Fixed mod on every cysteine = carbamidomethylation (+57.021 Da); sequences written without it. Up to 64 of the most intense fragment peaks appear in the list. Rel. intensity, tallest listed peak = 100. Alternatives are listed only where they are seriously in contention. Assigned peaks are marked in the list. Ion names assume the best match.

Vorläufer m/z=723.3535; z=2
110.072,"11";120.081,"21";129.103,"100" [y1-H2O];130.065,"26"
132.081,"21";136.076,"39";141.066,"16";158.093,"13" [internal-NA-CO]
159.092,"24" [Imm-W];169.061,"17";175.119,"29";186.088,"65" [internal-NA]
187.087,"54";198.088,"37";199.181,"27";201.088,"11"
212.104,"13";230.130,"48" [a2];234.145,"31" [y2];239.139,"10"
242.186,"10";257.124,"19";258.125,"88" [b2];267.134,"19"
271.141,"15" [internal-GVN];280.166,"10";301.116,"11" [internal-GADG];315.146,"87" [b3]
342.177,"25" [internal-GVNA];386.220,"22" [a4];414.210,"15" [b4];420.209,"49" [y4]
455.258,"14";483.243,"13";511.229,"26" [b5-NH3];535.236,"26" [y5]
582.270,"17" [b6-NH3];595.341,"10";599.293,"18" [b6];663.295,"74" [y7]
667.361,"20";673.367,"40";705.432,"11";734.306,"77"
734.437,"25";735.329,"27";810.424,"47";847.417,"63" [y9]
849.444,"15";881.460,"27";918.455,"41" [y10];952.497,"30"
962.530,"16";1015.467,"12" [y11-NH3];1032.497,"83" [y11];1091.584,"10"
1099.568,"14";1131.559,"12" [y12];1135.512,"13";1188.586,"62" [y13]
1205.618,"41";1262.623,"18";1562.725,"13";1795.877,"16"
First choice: AWGVNAIAGADGESK
Reliability: 0.99
Mass error: -1.5 ppm; Protein match: Amidase domain-containing protein (SMACR_07005, A0A8S8ZT19); Order not shown by the fragments: A1-W2, I7-A8, G9-A10, G12-E13, S14-K15

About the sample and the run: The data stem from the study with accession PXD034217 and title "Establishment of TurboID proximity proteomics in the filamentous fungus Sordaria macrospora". Species sampled: Sordaria macrospora. Conditions of this sample: material: mycelium; medium: Sordaria Westergaard's medium with 50 nM biotin and 40 mg/L arginine; time: 4 days growth; treatment: biotin boost 10 µM, 30 min; extract: biotin affinity purification (Strep-Tactin). The protease used was trypsin. MS/MS acquired on Q Exactive HF. Fragments with a clear isotope pattern were recalculated as singly charged ions.